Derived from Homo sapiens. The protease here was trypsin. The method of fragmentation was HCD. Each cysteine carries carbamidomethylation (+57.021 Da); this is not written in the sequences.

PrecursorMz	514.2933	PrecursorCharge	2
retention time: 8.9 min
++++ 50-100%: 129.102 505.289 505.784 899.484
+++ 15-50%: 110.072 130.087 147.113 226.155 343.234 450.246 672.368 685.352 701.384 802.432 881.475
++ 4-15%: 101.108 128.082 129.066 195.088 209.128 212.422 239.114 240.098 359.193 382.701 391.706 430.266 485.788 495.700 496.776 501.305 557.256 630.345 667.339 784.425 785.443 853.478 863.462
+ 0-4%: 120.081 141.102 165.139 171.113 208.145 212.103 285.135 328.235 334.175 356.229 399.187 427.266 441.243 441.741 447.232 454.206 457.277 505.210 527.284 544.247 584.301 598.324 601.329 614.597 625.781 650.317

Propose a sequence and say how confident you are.
KPTAEASPVK
ID confidence: 99%

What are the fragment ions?
| m/z | ion |
|---|---|
| 147.113 | y1 |
| 343.234 | y3 |
| 430.266 | y4 |
| 501.305 | y5 |
| 630.345 | y6 |
| 701.384 | y7 |
| 802.432 | y8 |
| 899.484 | y9 |
| 450.246 | y9^2 |
| 226.155 | b2 |
| 527.284 | b5 |
| 598.324 | b6 |
| 685.352 | b7 |
| 391.706 | b8^2 |
| 881.475 | b9 |
| 441.243 | b9^2 |
| 129.102 | y1-H2O |
| 130.087 | y1-NH3 |
| 784.425 | y8-H2O |
| 208.145 | b2-H2O |
| 209.128 | b2-NH3 |
| 667.339 | b7-H2O |
| 334.175 | b7-H2O^2 |
| 382.701 | b8-H2O^2 |
| 863.462 | b9-H2O |
| 101.108 | a1 |
| 853.478 | a9 |
| 505.289 | precursor-H2O^2 |
| 505.784 | precursor-NH3^2 |
| 399.187 | internal-PTAE |
| 557.256 | internal-PTAEAS |
| 441.741 | b9^2 isotope |